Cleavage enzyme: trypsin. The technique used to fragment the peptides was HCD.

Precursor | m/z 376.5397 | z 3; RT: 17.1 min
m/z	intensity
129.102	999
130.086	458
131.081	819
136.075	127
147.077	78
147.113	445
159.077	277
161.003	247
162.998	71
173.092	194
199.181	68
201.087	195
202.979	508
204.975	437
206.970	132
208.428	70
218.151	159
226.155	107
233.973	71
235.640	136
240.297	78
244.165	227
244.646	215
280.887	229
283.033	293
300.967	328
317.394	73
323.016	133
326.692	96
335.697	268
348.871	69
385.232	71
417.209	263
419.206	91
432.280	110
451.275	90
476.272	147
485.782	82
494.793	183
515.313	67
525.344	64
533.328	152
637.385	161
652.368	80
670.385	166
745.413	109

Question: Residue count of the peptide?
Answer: 11 residues.

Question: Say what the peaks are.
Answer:
- y1 +K, 147.11
- y2 +A, 218.15
- y4 +LT, 432.28
- y5 +T, 533.33
- y6 +H, 670.39
- y6(2+), 335.70
- y7(2+) +V, 385.23
- b2 +SA, 159.08
- y1-18, 129.10
- y1-17, 130.09
- y5-18, 515.31
- y6-18, 652.37
- y6-18(2+), 326.69
- y9-18(2+), 476.27
- a2, 131.08

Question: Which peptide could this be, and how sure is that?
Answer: SAEAVHTLTAK (firm, 99%)

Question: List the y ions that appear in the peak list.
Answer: y1, y2, y4, y5, y6 and y7.